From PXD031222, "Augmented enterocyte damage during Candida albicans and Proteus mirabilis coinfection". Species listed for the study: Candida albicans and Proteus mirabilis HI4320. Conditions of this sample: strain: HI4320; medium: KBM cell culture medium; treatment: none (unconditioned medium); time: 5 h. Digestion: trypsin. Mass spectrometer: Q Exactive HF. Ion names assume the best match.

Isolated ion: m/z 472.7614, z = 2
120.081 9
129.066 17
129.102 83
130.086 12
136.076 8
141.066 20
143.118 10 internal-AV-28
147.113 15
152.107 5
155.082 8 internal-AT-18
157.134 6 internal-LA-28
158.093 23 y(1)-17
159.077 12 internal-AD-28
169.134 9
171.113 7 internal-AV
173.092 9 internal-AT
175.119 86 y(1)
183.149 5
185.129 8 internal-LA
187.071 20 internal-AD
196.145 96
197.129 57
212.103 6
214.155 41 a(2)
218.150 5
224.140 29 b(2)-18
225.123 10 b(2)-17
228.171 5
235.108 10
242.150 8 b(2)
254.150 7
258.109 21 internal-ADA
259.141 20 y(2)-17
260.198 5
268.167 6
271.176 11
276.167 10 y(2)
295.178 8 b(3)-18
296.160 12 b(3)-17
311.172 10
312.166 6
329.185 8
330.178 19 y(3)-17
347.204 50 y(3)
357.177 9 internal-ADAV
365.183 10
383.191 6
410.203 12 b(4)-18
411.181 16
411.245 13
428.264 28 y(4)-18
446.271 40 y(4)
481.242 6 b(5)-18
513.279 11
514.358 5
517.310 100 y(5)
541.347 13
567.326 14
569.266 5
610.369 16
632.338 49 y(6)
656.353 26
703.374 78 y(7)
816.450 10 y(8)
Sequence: QLADAVATR
Estimated confidence: 99%
Calculated monoisotopic mass: 943.5087 Da; Precursor error: -0.5 ppm; Explained intensity: 57%; Species: Proteus mirabilis; Observed mass: 943.508 Da; Residues whose order the peaks leave open: none